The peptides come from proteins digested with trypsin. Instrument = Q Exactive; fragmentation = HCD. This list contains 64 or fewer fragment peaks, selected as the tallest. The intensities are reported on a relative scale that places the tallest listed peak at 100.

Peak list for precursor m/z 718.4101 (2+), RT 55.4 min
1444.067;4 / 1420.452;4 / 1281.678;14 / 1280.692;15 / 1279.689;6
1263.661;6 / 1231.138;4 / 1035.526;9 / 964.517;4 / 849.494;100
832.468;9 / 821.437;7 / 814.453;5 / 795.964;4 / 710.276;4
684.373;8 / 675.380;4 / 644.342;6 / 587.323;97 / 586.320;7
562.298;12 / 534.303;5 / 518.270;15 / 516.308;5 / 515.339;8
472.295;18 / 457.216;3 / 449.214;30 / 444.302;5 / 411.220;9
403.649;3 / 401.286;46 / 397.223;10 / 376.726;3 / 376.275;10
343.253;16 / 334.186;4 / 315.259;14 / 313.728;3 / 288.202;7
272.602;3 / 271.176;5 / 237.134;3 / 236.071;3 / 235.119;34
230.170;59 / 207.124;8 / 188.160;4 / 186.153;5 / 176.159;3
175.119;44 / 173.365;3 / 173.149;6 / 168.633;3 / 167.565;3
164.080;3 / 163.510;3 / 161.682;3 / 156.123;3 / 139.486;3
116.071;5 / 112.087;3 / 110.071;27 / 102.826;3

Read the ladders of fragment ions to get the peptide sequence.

The neutral mass is 1434.806 Da for the 2+ precursor at m/z 718.4101.

From the C-terminus, the y series, with water plus one proton (19.018) as its origin:
y1 175.119: +156.101 = R
y2 288.202: +113.083 = L/I
y3 401.286: +113.084 = L/I
y4 516.308: +115.022 = D
y(n) 849.494: +333.186 = an unassigned stretch
y(n) 964.517: +115.023 = D
MH+ exceeds the last y ion by 471.30, corresponding to a gap consistent with E + L/I, after taking off the terminal +229.16

Reading from the N-terminal end, the b series starts at a proton (1.007):
b1 343.253: +342.246 = L/I with the terminal +229.16
b2 472.295: +129.042 = E
b3 587.323: +115.028 = D
b4 684.373: +97.050 = P
b5 821.437: +137.064 = H
b7 1035.526: +214.089 = a gap consistent with D + V
From the last b ion to the whole peptide (MH+ - H2O): 382.28 = an unassigned stretch

The complement of y 516.308 lies 99.08 from b 821.437: V

Calculated mass 1434.803 Da; matched peptide (+229.16)-LEDPHVDIIR. Telling L from I takes more than these masses.

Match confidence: confident
Identified fragments: y7 (849.494) | b3 (587.323) | cleaved tag (230.170) | y3 (401.286) | y1 (175.119) | internal PH (235.119) | internal DPHV (449.214) | immonium H (110.071) | b2 (472.295) | b1 (343.253) | b7(2+) (518.270) | a1 (315.259) | internal PHVDI (562.298) | b5(2+) (411.220) | y7-NH3 (832.468) | b7 (1035.526) | internal PH-CO (207.124) | b4 (684.373) | y2 (288.202) | b5 (821.437) | y2-NH3 (271.176) | a2 (444.302) | y4 (516.308) | internal PHVDII (675.380) | y8 (964.517) | internal PHV (334.186) | y6(2+) (376.726) | internal HV (237.134) | immonium R-NH3 (112.087)